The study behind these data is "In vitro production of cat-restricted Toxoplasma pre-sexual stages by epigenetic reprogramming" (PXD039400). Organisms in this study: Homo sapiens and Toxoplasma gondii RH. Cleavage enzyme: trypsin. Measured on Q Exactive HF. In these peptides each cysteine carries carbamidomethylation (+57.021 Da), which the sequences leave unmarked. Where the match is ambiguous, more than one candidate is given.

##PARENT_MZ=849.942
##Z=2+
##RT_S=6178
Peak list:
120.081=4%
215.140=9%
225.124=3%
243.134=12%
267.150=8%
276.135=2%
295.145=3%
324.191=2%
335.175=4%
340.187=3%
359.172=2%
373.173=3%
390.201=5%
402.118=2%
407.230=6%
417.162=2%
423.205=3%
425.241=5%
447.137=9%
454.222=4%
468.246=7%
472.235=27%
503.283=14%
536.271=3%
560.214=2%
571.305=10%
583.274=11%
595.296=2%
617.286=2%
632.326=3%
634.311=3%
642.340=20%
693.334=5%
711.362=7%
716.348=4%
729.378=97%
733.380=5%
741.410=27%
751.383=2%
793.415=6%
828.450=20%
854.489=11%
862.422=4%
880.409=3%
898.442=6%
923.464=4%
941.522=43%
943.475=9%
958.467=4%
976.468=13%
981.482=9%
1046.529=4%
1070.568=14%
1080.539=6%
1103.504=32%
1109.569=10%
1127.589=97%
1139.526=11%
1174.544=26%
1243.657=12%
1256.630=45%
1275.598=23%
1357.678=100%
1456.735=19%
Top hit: ELVTEGESIVAVHGMK 99%
PTMs: none; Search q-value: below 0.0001; Protein: Pyruvate kinase (BN1205_077720, A0A0F7UWM4); Protein positions: 500-515; Precursor neutral mass: 1697.869 Da; Stretches of unproven order: E1-L2, M15-K16
Peak labels:
a2	215.140
b2-H2O	225.124
b2	243.134
b3-H2O	324.191
y3	335.175
int. TEGE	417.162
b4-H2O	425.241
y4-H2O	454.222
y4	472.235
y5	571.305
y6	642.340
b14^2	711.362
y7	741.410
y8	854.489
y9	941.522
b9	958.467
y10	1070.568
y11-H2O	1109.569
y11	1127.589
y12	1256.630
y13	1357.678
y14	1456.735